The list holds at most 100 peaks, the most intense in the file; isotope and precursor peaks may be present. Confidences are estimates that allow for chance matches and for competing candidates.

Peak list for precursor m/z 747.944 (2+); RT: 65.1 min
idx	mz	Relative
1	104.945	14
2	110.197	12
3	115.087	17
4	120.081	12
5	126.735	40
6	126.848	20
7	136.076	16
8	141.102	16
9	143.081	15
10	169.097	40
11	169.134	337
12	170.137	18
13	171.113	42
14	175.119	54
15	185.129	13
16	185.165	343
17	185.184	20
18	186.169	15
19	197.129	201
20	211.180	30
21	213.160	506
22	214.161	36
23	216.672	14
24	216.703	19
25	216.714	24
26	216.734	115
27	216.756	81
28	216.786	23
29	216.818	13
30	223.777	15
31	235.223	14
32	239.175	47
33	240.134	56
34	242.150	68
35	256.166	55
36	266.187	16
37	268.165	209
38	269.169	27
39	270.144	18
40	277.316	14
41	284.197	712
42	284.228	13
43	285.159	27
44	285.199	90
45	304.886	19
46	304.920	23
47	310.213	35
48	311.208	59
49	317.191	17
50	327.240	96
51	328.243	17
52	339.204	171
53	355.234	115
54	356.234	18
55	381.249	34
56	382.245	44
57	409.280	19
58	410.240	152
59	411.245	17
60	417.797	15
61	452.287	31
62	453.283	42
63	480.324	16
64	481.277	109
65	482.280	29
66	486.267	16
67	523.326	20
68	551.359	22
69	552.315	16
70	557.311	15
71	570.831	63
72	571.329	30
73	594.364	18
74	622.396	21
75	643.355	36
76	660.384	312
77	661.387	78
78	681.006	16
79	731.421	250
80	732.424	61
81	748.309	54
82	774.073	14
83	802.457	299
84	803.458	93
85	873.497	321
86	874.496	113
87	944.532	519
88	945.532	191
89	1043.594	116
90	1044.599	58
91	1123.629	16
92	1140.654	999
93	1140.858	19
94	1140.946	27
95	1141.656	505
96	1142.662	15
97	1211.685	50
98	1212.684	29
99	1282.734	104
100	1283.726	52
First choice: LVAAPVAAAAPVFAAR
Match confidence: 99%
Modified residues: none
Molecular formula: C70H115N19O17
Bond coverage: 11 of 15
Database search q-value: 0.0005
Protein's organism: Hermetia illucens
Precursor neutral mass: 1493.873 Da
Residues the ladder does not order: L1-V2, P11-F13
Fragment matches: y1 = 175.119; y3 = 317.191; y6 = 660.384; y7 = 731.421; y8 = 802.457; y9 = 873.497; y10 = 944.532; y11 = 1043.594; y12 = 1140.654; y12(2+) = 570.831; y13 = 1211.685; y14 = 1282.734; b2 = 213.160; b3 = 284.197; b4 = 355.234; b5 = 452.287; b6 = 551.359; b7 = 622.396; y6-NH3 = 643.355; y12-NH3 = 1123.629; b3-H2O = 266.187; a2 = 185.165; a4 = 327.240; int(AA-CO) = 115.087; int(AP-CO) = 141.102; int(AA) = 143.081; int(AP) = 169.097; int(PV-CO) = 169.134; int(VA) = 171.113; int(PV) = 197.129; int(AAP) = 240.134; int(VAA) = 242.150; int(APV) = 268.165; int(AAAA) = 285.159; int(VAAP) = 339.204; int(PVAAA) = 410.240; int(PVAAAA) = 481.277; F immonium = 120.081; int(PV-CO)+i = 170.137; a2+i = 186.169; b2+i = 214.161; int(APV)+i = 269.169; b3+i = 285.199; a4+i = 328.243; b4+i = 356.234; int(PVAAA)+i = 411.245; int(PVAAAA)+i = 482.280; y12(2+)+i = 571.329; y6+i = 661.387; y7+i = 732.424; y8+i = 803.458; y9+i = 874.496; y10+i = 945.532; y11+i = 1044.599; y12+i = 1141.656; y12+2i = 1142.662; y13+i = 1212.684

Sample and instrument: The sample analysed here came from Hermetia illucens. Sample conditions: material: whole larvae; time: fifth-instar larvae, 24 h after challenge; treatment: untreated control; extract: 8 M urea lysate, ultrafiltration filtrate (peptides). Proteolytic digestion was not part of the sample preparation. Spectra from Q Exactive HF-X, fragmentation method HCD.